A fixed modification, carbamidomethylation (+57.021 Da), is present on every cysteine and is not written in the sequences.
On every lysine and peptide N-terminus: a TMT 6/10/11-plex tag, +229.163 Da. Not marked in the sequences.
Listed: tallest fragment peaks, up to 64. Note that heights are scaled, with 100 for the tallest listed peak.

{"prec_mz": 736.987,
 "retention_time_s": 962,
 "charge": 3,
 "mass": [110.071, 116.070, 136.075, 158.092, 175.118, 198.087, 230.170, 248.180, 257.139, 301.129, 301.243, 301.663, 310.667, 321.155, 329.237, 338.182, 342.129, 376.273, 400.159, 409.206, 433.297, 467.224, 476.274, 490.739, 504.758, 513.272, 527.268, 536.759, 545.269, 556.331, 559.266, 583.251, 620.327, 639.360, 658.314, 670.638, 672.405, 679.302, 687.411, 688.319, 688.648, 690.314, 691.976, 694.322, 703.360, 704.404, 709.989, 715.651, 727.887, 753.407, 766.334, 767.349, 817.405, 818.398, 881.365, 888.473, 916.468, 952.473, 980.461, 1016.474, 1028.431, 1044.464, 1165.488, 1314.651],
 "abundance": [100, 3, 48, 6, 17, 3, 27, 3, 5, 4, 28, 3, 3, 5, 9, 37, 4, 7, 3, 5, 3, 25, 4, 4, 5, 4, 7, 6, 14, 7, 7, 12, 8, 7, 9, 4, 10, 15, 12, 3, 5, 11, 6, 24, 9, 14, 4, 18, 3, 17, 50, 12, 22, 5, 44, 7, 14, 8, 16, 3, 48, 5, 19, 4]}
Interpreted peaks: Imm-H = 110.07, y6 = 766.33, y8 = 1028.43, Imm-Y = 136.08, y7 = 881.37, y2 = 338.18, a1 = 301.24, intact tag = 230.17, y3 = 467.22, b6-CH4SO = 817.41, y9 = 1165.49, precursor-CH4SO³⁺ = 715.65, y1 = 175.12, b7-CH4SO = 980.46, y5 = 679.30, y9²⁺ = 583.25, b1 = 329.24, b5-CH4SO = 703.36, b4 = 620.33, b4-CH4SO = 556.33, y1-NH3 = 158.09, b7 = 1044.46, y2-NH3 = 321.16, int(PDE) = 342.13, b2 = 476.27, int(YH) = 301.13, a7 = 1016.47, int(HFD) = 400.16
Proposed peptide: VM[Oxidation]SGM[Oxidation]NYHFDSPDEYR (prob. 0.99)
Mods: oxidation on M2 and oxidation on M5
Elemental formula: C92[13C]4H138N23[15N]O32S2
Theoretical neutral mass: 2207.9455 Da
Order taken from the database: S3-G4, M5-Y7, P12-D13

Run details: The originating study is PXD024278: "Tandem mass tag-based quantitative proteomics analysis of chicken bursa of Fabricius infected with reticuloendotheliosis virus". The biological source of the sample is Gallus gallus. Enzyme used for proteolysis: trypsin. Which instrument and fragmentation? Q Exactive Plus and HCD.